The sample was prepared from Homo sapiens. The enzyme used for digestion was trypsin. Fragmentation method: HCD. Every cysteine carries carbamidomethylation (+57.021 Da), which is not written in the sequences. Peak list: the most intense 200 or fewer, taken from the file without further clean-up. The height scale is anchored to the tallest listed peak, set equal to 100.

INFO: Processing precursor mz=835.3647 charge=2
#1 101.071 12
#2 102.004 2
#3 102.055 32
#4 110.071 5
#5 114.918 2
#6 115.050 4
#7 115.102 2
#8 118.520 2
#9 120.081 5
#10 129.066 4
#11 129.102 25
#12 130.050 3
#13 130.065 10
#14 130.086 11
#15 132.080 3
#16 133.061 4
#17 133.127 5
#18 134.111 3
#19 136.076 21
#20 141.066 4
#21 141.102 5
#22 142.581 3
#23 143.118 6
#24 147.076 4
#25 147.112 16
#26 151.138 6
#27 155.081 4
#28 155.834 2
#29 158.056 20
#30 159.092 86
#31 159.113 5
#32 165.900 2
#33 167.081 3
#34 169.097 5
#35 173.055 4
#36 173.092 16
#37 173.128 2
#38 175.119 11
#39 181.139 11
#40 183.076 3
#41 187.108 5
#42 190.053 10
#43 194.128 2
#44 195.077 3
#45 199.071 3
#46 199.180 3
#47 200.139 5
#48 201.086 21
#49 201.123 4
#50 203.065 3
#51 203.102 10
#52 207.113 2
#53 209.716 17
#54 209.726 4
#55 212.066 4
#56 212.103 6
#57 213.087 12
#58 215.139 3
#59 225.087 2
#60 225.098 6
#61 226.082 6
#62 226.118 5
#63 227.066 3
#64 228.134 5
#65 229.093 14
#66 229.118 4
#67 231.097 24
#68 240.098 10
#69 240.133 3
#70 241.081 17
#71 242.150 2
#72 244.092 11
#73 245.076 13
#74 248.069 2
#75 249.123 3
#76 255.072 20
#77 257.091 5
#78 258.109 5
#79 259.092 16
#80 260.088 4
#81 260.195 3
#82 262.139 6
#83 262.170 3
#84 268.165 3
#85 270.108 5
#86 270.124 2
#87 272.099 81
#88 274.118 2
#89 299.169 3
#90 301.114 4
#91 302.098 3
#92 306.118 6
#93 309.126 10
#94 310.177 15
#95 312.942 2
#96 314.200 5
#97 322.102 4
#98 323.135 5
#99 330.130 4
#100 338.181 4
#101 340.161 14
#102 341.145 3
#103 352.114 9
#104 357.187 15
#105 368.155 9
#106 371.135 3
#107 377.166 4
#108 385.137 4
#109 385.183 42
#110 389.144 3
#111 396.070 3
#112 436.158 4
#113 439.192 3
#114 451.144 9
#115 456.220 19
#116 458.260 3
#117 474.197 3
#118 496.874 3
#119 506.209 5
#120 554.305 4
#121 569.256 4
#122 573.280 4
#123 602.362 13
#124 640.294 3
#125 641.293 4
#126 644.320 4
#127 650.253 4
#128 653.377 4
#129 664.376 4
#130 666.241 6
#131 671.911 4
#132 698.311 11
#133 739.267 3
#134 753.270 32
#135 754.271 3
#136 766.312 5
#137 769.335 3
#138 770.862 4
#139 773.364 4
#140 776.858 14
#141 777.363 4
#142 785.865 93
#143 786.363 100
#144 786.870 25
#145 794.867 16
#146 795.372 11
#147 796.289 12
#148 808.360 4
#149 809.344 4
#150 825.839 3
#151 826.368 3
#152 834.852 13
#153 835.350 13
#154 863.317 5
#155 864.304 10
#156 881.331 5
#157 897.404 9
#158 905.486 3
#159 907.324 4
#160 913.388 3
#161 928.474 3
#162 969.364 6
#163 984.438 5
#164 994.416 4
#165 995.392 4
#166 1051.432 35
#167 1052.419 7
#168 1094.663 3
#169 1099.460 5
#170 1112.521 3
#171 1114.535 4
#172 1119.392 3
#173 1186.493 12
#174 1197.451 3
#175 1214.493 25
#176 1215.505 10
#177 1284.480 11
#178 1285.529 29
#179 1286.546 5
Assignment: [Carbamyl]-NNIAYGLQSCEDDK [0.90]
PTMs: carbamylation on the N-terminus
Calculated monoisotopic mass: 1668.7050 Da
Mass error: +5.9 ppm
Protein: Antigen peptide transporter 2 (TAP2, Q03519)
Taxon: Homo sapiens
Residues the ladder does not order: none
Fragment annotation: 101.071 (Imm-Q) | 102.055 (Imm-E) | 129.102 (y1-H2O) | 130.086 (y1-NH3) | 136.076 (Imm-Y) | 147.112 (y1) | 158.056 (b1) | 255.072 (b2-NH3) | 262.139 (y2) | 272.099 (b2) | 299.169 (int(NIA)) | 357.187 (a3) | 368.155 (b3-NH3) | 377.166 (y3) | 385.183 (b3) | 439.192 (b4-NH3) | 456.220 (b4) | 506.209 (y4) | 666.241 (y5) | 753.270 (y6) | 754.271 (y6 isotope) | 863.317 (y7-H2O) | 864.304 (y7-NH3) | 881.331 (y7) | 994.416 (y8) | 1051.432 (y9) | 1214.493 (y10) | 1215.505 (y10 isotope) | 1285.529 (y11)